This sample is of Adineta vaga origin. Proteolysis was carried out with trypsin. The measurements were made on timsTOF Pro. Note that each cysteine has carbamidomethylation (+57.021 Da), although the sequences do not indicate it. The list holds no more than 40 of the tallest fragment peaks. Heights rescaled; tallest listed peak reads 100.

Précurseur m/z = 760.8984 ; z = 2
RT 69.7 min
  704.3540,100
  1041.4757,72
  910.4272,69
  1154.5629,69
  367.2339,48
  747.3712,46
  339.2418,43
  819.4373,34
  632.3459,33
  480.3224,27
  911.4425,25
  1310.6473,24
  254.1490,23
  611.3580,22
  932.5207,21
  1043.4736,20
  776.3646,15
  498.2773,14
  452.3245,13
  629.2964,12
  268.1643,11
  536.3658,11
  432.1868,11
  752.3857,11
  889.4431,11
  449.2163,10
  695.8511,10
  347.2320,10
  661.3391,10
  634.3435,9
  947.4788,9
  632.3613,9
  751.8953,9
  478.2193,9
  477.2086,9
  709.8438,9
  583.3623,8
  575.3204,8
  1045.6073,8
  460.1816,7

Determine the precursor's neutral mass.
1519.782 Da = 2 × (m/z − 1.00728).

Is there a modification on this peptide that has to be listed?
No, none.

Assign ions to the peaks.
254.1490 [internal PGV] | 268.1643 [b_3+] | 339.2418 [a_4+] | 347.2320 [y_3+] | 367.2339 [b_4+] | 452.3245 [a_5+] | 480.3224 [b_5+] | 498.2773 [internal PGVLM] | 575.3204 [y_5+] | 583.3623 [a_6+] | 611.3580 [b_6+] | 632.3459 [y_6+] | 661.3391 [internal PGVLMY] | 695.8511 [y_13-NH3++] | 704.3540 [y_13++] | 747.3712 [y_7+] | 751.8953 [parent-H2O++] | 752.3857 [parent-NH3++] | 889.4431 [b_8+] | 910.4272 [y_8+] | 1041.4757 [y_9+] | 1154.5629 [y_10+] | 1310.6473 [y_12+]

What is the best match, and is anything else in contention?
{"LPGVLMYDGPMTVK": "very high, 99%"}

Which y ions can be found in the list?
y3, y5, y6, y7, y8, y9, y10, y12 and y13.

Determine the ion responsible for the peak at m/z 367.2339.
m/z 367.2339 is labelled b_4+, which refers to the first 4 residues (LPGV), charge 1+.

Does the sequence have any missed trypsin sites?
None.